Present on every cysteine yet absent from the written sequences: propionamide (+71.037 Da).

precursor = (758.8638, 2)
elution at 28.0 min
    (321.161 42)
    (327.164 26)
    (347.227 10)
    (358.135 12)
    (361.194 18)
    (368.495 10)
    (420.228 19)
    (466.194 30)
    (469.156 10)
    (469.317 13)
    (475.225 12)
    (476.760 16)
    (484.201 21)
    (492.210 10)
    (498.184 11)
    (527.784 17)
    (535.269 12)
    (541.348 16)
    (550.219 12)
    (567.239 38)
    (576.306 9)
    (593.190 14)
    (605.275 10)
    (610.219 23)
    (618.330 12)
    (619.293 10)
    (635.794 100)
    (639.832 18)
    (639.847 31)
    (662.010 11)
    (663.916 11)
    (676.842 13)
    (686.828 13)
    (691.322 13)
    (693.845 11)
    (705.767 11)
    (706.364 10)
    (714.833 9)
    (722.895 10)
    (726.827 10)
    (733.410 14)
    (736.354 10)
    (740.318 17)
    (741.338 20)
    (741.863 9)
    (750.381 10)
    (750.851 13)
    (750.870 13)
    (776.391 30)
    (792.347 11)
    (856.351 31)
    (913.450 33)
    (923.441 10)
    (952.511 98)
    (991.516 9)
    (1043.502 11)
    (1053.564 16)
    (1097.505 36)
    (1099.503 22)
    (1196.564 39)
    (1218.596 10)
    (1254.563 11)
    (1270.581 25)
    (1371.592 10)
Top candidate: FVNNEHDLQVCK, probability 0.99
Mods: only the fixed ones; Formula: C65H101N19O21S; Calculated monoisotopic mass: 1515.7140 Da; Intensity explained: 35%; Protein match: AP2-associated protein kinase 1 (AAK1, Q2M2I8); Location: 77-88; Protein's organism: Homo sapiens; Precursor neutral mass: 1515.713 Da
Peak labels: 321.161 y2, 420.228 y3, 776.391 y6, 913.450 y7, 1270.581 y10, 635.794 y10 2+, 361.194 b3, 475.225 b4, 741.338 b6, 856.351 b7, 1097.505 b9, 1196.564 b10, 358.135 int(NNE)

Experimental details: The sample was prepared from Homo sapiens. Experimental condition: material: cerebral cortex; clinical group: chronic traumatic encephalopathy; extract: sarkosyl-insoluble fraction. enzyme=trypsin. Tandem mass spectra were obtained on timsTOF Pro.